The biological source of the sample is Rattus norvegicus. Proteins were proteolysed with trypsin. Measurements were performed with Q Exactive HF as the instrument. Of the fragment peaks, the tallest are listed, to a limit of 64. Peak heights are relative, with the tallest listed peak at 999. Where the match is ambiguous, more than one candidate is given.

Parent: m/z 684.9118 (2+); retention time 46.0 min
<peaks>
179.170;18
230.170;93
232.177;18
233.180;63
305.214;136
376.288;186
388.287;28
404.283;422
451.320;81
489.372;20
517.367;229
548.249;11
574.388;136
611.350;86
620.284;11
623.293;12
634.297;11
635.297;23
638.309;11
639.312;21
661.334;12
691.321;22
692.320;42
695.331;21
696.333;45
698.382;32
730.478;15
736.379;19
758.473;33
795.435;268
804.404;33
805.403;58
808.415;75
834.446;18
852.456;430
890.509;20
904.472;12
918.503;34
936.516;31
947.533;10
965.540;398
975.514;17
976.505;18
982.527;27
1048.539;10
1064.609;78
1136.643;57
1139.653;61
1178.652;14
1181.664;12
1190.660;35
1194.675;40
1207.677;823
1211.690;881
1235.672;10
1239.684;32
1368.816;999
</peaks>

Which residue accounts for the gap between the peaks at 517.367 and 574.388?
Measured gap 57.021 versus residue mass 57.021: a match to glycine (G).

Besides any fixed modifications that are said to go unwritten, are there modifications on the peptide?
Yes. Modification entry: a TMTpro tag on the N-terminus, carbamidomethylation on C6 and a TMTpro tag on K7.

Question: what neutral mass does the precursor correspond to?
Multiplying (m/z − 1.00728) by 2 gives a neutral mass of 1367.809 Da.

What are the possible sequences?
[+304.2071]-VLGPSC[+57.0215]K[+304.2071]
ID confidence: 99%

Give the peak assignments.
m/z 451.320: y(1)
m/z 611.350: y(2)
m/z 698.382: y(3)
m/z 795.435: y(4)
m/z 852.456: y(5)
m/z 965.540: y(6)
m/z 404.283: b(1)
m/z 517.367: b(2)
m/z 574.388: b(3)
m/z 758.473: b(5)
m/z 918.503: b(6)
m/z 834.446: y(5)-H2O
m/z 947.533: y(6)-H2O
m/z 376.288: a(1)
m/z 489.372: a(2)
m/z 730.478: a(5)
m/z 890.509: a(6)
m/z 1368.816: precursor
m/z 305.214: whole tag

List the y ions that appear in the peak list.
y1, y2, y3, y4, y5 and y6.

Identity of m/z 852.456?
You are looking at y(5) at m/z 852.456, which corresponds to the last 5 residues (GPSCK), charge 1+.

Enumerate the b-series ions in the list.
b1, b2, b3, b5 and b6.

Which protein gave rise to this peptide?
Gamma-adducin (Add3, Q62847), residues 281 to 287.